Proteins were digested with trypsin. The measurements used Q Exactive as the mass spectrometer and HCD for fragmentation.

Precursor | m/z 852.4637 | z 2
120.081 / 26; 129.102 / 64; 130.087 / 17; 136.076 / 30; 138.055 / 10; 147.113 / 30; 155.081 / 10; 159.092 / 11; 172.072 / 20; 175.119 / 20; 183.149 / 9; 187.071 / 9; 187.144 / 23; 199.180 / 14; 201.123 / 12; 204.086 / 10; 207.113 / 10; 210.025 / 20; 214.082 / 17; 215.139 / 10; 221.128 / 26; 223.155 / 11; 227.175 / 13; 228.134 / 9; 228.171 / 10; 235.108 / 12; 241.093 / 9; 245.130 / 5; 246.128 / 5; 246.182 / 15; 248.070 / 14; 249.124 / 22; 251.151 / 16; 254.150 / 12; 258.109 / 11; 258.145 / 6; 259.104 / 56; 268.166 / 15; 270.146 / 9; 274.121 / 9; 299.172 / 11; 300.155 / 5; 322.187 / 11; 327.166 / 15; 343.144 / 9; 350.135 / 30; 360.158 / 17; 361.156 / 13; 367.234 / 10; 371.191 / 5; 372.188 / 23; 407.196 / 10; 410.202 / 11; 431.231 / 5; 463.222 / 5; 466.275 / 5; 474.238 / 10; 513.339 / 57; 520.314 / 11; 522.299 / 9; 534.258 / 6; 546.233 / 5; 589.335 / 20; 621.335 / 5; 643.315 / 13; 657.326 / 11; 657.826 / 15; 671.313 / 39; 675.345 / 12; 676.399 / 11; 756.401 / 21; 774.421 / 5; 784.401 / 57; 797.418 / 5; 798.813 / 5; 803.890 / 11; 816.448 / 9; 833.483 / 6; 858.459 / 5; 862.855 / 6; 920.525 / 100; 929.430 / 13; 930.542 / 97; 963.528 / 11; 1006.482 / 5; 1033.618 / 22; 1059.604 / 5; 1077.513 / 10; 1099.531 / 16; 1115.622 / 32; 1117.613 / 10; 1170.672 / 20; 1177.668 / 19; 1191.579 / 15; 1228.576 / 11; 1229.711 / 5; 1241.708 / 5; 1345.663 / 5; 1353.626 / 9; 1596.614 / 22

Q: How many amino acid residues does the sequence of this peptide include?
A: 15 residues in total.

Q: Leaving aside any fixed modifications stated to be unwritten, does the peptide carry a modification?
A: No modification to report.

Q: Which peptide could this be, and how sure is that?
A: YADLAHLPFYPGLVK (prob. 0.99)

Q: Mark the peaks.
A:
120.081,imm(F)
129.102,y1-18
130.087,y1-17
136.076,imm(Y)
147.113,y1
207.113,a2
228.171,y2-18
235.108,b2
246.182,y2
268.166,int. PGL
300.155,int. ADL
322.187,int. LAH
350.135,b3
367.234,int. PGLV
371.191,int. ADLA
431.231,int. YPGL
463.222,b4
513.339,y5
534.258,b5
671.313,b6
676.399,y6
756.401,a7
784.401,b7
920.525,y8
1033.618,y9
1170.672,y10
1191.579,b10
1241.708,y11
1345.663,b12

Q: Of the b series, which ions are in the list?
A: b2, b3, b4, b5, b6, b7, b10 and b12.

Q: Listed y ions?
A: y1, y2, y5, y6, y8, y9, y10 and y11.

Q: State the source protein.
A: nucleoside-diphosphate kinase (NEMVEDRAFT_v1g115087, A7SE67), residues 64 to 78.